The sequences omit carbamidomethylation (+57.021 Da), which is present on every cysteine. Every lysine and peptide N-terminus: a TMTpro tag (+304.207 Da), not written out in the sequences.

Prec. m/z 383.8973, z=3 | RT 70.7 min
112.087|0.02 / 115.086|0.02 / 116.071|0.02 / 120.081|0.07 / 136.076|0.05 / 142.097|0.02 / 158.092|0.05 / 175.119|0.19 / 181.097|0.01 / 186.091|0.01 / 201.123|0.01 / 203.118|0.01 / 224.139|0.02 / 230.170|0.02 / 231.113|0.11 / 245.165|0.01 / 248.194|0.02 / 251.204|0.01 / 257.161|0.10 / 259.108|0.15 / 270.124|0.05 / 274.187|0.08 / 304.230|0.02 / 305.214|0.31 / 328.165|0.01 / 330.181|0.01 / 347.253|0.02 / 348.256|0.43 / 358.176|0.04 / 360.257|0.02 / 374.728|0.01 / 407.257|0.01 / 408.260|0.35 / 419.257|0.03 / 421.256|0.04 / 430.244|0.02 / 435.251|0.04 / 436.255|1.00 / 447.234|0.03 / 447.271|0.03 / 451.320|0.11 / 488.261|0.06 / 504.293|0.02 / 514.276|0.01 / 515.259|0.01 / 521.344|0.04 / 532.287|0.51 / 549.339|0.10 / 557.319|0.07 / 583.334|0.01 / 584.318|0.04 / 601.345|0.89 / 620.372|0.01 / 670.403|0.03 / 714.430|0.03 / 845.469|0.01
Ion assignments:
175.119  y1
274.187  y2
421.256  y3
504.293  y4
601.345  y5
714.430  y6
436.255  b1
549.339  b2
158.092  y1-NH3
257.161  y2-NH3
583.334  y5-H2O
584.318  y5-NH3
408.260  a1
521.344  a2
181.097  internal-PT(-18.01)
203.118  internal-T(-18.01)F-CO
231.113  internal-T(-18.01)F
328.165  internal-PT(-18.01)F
330.181  internal-T(-18.01)FV
112.087  immonium R-NH3
120.081  immonium F
305.214  tag ion
Proposed peptide: MLPT(-18.01)FVR
P(correct): 90%
PTMs: dehydration on T4 | Formula: C48[13C]7H89N11[15N]2O11S | Share of listed intensity explained: 64% | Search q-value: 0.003 | Precursor neutral mass: 1148.670 Da | Residues the ladder does not order: none

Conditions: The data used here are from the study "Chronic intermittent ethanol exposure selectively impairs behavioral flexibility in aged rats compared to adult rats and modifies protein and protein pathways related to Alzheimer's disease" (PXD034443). This sample is of Rattus norvegicus origin. Conditions of this sample: material: hippocampus; time: young adult (8 weeks old at start); tmt mix: ethanol gavage and water gavage rats; fraction: 20. Protein cleavage by trypsin. Spectra were acquired on Q Exactive HF.